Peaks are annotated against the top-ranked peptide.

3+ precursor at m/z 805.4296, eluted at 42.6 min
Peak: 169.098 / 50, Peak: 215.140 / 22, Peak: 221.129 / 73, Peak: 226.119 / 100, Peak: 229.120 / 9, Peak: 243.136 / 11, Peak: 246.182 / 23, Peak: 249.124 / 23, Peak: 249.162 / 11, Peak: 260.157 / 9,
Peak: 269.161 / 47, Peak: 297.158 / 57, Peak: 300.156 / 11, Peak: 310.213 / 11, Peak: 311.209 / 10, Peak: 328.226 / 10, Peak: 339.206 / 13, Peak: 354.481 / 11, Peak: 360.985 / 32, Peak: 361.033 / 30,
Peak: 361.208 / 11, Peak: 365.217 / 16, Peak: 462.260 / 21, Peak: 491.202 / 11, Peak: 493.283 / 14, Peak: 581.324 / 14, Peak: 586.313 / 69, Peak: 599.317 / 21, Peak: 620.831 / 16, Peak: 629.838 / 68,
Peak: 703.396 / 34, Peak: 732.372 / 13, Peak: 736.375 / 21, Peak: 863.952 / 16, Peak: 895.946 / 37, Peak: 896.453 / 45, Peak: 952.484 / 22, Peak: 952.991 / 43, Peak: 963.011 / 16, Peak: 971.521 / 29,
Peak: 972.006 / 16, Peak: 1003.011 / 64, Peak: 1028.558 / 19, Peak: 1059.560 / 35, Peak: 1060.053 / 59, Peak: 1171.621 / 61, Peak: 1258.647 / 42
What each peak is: y2 at 246.182; y3 at 361.208; y4 at 462.260; y5 at 599.317; y5^2 at 300.156; y6 at 736.375; y15^2 at 895.946; y16^2 at 952.484; y17^2 at 1003.011; y18^2 at 1059.560; b3 at 226.119; b4 at 297.158; y15-CH4SO^2 at 863.952; b6-H2O at 493.283; a4 at 269.161; internal-LTL-H2O at 310.213; internal-LTL at 328.226; internal-GPAL at 339.206; internal-HHTD at 491.202; y15^2+i at 896.453; y16^2+i at 952.991; y18^2+i at 1060.053
Call: AGPALTLLQTHLESM[Oxidation]VHHTDVK
Probability: 90%
Chemical formula: C105H172N30O33S
Monoisotopic mass: 2413.2424 Da
Precursor error: +10.2 ppm
Explained intensity: 49%
Bond coverage: 10 of 21
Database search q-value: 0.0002
Organism: Dictyostelium discoideum
Order taken from the database: A1-P3, L8-V16, V21-K22

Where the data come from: This one is from Dictyostelium discoideum. The study identifies the PripA-TbcrA complex acting as a Rab GAP cascade during macropinosome maturation in Dictyostelium. Proteins bound to PripA-GFP were pulled down with anti-GFP beads, separated by SDS-PAGE, and each lane was cut into three slices for LC-MS/MS. Digestion: trypsin. Instrument used: Q Exactive. Fragmentation used: HCD.